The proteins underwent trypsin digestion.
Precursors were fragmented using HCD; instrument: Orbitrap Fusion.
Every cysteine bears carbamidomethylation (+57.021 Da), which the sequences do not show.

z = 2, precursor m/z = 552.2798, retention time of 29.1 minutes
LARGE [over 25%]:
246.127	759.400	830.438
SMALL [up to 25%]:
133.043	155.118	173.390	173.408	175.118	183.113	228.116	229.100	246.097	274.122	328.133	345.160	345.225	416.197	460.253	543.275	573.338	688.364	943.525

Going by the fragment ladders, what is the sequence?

The neutral mass is 1102.545 Da for the 2+ precursor at m/z 552.2798.

From a start of water plus a proton (19.018), the y ions read from the C-terminal end:
y1 175.118: +156.100 = R
y3 345.225: +170.107 = perhaps A + V, or G + L/I (order unknown)
y4 460.253: +115.028 = D
y5 573.338: +113.085 = L/I
y6 688.364: +115.026 = D
y7 759.400: +71.036 = A
y8 830.438: +71.038 = A
y9 943.525: +113.087 = L/I
Step from the last y ion to MH+: 160.03 = C(+57.02)

b series, N-terminal end first, starting from the mass of a proton (1.007):
b2 274.122: +273.115 = perhaps C(+57.02) + L/I, or S + W (order unknown)
b3 345.160: +71.038 = A
b4 416.197: +71.037 = A

Together the steps give CLAADLD(170.107 Da)R, with each open stretch written as its mass. L = Leu or Ile.

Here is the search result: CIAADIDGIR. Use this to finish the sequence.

GI weighs 170.106, for the gap of 170.107.
Calculated mass 1102.544 Da; observed 1102.545 Da.

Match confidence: confident
Fragment assignments: {"a1": 133.043, "y1": 175.118, "a2": 246.127, "b2": 274.122, "b3": 345.160, "y3": 345.225, "b4": 416.197, "y4": 460.253, "precursor-H2O(2+)": 543.275, "y5": 573.338, "y6": 688.364, "y7": 759.400, "y8": 830.438, "y9": 943.525}